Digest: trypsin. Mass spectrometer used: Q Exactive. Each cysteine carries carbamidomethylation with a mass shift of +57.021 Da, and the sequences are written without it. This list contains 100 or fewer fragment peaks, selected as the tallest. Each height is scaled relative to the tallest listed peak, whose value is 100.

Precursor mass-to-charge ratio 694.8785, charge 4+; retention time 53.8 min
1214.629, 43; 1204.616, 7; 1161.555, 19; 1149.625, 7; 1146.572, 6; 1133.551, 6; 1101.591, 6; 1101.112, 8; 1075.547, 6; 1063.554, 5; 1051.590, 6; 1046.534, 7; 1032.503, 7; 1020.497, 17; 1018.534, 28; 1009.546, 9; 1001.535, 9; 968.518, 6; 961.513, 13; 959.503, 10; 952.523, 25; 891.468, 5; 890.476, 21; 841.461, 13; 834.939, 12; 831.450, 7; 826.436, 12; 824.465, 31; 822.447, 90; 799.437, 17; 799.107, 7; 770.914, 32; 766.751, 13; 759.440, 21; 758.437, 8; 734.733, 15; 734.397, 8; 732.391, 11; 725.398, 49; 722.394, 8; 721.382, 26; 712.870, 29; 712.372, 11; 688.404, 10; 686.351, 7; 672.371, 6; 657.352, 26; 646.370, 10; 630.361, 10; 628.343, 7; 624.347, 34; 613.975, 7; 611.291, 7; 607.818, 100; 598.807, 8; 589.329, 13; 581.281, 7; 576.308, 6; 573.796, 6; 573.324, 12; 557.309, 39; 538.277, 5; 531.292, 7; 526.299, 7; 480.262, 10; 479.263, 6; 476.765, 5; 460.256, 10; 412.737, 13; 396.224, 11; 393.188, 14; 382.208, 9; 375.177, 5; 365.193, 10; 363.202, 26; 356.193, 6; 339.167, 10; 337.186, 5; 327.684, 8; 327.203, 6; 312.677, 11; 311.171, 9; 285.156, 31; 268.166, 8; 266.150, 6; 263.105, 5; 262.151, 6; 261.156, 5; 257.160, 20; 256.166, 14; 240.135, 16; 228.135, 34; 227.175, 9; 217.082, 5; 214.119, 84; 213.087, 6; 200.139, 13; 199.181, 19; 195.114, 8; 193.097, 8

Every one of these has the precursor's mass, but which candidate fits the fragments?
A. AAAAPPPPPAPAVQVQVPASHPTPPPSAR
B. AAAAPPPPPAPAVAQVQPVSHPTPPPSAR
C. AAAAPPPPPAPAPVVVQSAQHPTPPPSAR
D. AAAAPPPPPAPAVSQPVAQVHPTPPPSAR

Option A. Matched b and y ions stand at 28 for A, 24 for B, 21 for C and 22 for D.

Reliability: 99%
Matched peaks: 195.114 = internal PP, 200.139 = internal VQ-CO, 214.119 = b3, 228.135 = internal VQ, 240.135 = internal AAP, 257.160 = a4, 266.150 = internal APP, 268.166 = internal PAV, 285.156 = b4, 311.171 = internal AAAP, 312.677 = y6(2+), 327.203 = internal VQV, 337.186 = internal AAPP, 356.193 = internal QVQ, 363.202 = y7(2+), 382.208 = b5, 393.188 = internal PASH, 396.224 = internal PAVQ, 460.256 = internal PPPPA, 479.263 = b6, 480.262 = y9(2+), 531.292 = internal PPPAPA, 557.309 = internal PPPPPA, 576.308 = b7, 598.807 = y12-H2O(2+), 607.818 = y12(2+), 624.347 = y6, 657.352 = y13(2+), 712.372 = y14-H2O(2+), 712.870 = y14-NH3(2+), 721.382 = y14(2+), 725.398 = y7, 734.397 = y22(3+), 734.733 = y22(3+) M+1, 766.751 = y23(3+), 770.914 = y15(2+), 799.107 = y24(3+), 799.437 = y24(3+) M+1, 822.447 = y8, 826.436 = y16-NH3(2+), 831.450 = y25(3+), 834.939 = y16(2+), 841.461 = b10, 959.503 = y9, 968.518 = y19(2+), 1009.546 = b12, 1046.534 = y10, 1101.112 = y22(2+), 1149.625 = y23(2+), 1214.629 = y12